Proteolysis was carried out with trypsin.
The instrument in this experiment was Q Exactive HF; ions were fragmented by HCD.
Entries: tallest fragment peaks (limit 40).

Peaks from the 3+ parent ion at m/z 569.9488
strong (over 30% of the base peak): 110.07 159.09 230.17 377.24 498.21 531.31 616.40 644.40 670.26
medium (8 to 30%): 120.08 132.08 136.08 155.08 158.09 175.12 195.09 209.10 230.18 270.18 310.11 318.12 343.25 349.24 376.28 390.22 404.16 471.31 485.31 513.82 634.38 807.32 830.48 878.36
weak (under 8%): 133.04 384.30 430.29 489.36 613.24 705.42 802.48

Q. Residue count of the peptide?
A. It has 12 residues.

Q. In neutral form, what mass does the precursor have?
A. Taking the proton mass 1.00728 off the m/z and then multiplying by 3 gives 1706.825 Da.

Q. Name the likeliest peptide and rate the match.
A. (+229.16)-FPGIWAHGDYC(+57.02)R
P(correct): 0.99

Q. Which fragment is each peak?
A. 175.12 [y(1)+]; 498.21 [y(3)+]; 613.24 [y(4)+]; 670.26 [y(5)+]; 807.32 [y(6)+]; 404.16 [y(6)++]; 878.36 [y(7)+]; 377.24 [b(1)+]; 531.31 [b(3)+]; 644.40 [b(4)+]; 830.48 [b(5)+]; 158.09 [y(1)-NH3+]; 318.12 [y(2)-NH3+]; 349.24 [a(1)+]; 616.40 [a(4)+]; 802.48 [a(5)+]; 155.08 [internal PG]; 195.09 [internal HG]; 209.10 [internal AH]; 310.11 [internal HGD]; 110.07 [immonium H]; 120.08 [immonium F]; 133.04 [immonium C(cam)]; 136.08 [immonium Y]; 159.09 [immonium W]; 230.17 [tag ion]

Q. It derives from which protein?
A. Acetoacetyl-CoA synthetase (AACS, Q86V21), residues 515 to 526.

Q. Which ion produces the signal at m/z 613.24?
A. The peak at m/z 613.24 belongs to y(4)+, i.e. the last 4 residues (DYCR), charge 1+.

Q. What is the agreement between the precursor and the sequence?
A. Theory gives m/z 569.9470; the error is then +3.2 ppm.

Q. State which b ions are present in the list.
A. b1, b3, b4 and b5.